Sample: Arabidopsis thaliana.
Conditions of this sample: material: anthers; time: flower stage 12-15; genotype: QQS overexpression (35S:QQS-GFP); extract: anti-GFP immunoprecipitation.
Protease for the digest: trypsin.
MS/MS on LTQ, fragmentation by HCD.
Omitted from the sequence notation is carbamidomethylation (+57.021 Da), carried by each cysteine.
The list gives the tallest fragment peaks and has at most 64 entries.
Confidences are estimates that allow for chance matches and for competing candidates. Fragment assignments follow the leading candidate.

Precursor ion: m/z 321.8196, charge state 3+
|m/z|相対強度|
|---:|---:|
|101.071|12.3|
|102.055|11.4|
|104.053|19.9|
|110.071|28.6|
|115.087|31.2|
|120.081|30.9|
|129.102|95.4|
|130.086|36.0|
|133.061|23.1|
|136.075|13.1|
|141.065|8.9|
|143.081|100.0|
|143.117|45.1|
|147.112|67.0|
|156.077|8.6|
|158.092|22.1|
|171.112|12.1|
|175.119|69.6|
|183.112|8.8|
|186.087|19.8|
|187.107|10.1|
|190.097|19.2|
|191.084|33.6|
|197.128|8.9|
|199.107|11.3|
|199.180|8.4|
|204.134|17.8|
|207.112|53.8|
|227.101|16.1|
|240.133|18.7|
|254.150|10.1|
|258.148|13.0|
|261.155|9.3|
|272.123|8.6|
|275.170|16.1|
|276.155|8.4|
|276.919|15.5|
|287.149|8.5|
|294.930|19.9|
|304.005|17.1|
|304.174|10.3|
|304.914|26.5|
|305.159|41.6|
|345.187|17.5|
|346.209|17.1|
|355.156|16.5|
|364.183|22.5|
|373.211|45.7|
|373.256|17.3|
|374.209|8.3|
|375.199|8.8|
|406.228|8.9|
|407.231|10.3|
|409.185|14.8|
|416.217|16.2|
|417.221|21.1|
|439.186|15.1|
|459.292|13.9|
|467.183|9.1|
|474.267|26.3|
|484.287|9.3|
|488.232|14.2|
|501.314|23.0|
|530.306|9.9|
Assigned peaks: {"y1": 147.112, "y2": 276.155, "y3": 373.211, "y3++": 187.107, "y4": 488.232, "y1-H2O": 129.102, "y1-NH3": 130.086, "y6-H2O++": 364.183, "a2": 191.084, "imm(E)": 102.055, "imm(M)": 104.053}
Best hit: SMEKDPEK
Estimated confidence: very high, 99%
Modified residues: none
Elemental formula: C39H66N10O16S
Intensity explained: 26%
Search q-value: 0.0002
Source protein: Chlorophyll a-b binding protein 6, chloroplastic (LHCA1, Q01667)
Residues: 157-164
Species: Arabidopsis thaliana